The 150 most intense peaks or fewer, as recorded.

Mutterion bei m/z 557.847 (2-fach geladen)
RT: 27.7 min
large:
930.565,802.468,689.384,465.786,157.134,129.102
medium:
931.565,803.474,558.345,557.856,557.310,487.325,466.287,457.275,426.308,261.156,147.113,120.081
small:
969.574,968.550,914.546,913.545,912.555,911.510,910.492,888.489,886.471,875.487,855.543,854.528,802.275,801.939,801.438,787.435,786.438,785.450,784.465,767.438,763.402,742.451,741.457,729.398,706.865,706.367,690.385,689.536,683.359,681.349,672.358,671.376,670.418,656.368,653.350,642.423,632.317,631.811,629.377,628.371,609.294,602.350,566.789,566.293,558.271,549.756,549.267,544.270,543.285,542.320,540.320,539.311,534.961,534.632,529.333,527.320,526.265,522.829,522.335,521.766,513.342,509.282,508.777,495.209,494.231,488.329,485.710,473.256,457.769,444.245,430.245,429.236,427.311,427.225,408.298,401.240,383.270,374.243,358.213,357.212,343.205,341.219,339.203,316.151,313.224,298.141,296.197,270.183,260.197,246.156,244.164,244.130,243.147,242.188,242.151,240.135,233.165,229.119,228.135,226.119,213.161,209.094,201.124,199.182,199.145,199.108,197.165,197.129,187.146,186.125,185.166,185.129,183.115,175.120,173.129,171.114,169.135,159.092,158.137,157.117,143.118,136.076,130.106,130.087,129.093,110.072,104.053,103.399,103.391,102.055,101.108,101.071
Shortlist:
- AIKISDLLNK, 0.99
Mods: none
Monoisotopic mass: 1113.6758 Da
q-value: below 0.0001
From protein: Conserved hypothetical archaeal protein (MMP0736, Q6LZ93)
Location: 2-11
Protein's organism: Methanococcus maripaludis
Neutral mass: 1113.679 Da
Residues the ladder does not order: A1-I2
Ion assignments:
129.102,y(1)-H2O
802.468,y(7)
465.786,y(8)++
689.384,y(6)
930.565,y(8)
157.134,a(2)
261.156,y(2)
466.287,y(8)++ M+1
147.113,y(1)
426.308,b(4)
803.474,y(7) M+1
931.565,y(8) M+1
457.275,y(8)-NH3++
487.325,y(4)
690.385,y(6) M+1
185.129,b(2)
429.236,ISDL internal
374.243,y(3)
313.224,b(3)
242.188,IK internal
130.087,y(1)-NH3
316.151,ISD internal
602.350,y(5)
741.457,b(7)
244.130,y(2)-NH3
628.371,b(6)
785.450,y(7)-NH3
341.219,LLN internal
784.465,y(7)-H2O
130.106,y(1)-H2O M+1
201.124,IS internal
444.245,KISD internal
408.298,b(4)-H2O
913.545,y(8)-NH3
912.555,y(8)-H2O
672.358,y(6)-NH3
229.119,DL internal
228.135,LN internal
183.115,IS-H2O internal
629.377,b(6) M+1
298.141,ISD-H2O internal
158.137,a(2) M+1
173.129,IS-CO internal
914.546,y(8)-NH3 M+1
243.147,y(2)-H2O
101.108,imm(K)
488.329,y(4) M+1
427.311,b(4) M+1
296.197,b(3)-NH3
513.342,b(5)
357.212,y(3)-NH3
671.376,y(6)-H2O

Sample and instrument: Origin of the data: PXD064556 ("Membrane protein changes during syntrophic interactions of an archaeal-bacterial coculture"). The study covers Nitratidesulfovibrio vulgaris str. Hildenborough and Methanococcus maripaludis S2. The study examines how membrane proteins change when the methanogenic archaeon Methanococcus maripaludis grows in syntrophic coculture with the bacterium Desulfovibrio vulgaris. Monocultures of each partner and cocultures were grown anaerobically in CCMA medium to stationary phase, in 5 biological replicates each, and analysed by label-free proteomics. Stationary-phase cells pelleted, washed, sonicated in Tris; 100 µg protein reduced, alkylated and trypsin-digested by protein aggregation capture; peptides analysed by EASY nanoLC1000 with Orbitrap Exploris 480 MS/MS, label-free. Enzyme used for proteolysis: trypsin. Spectra were recorded on Orbitrap Exploris 480 using HCD fragmentation.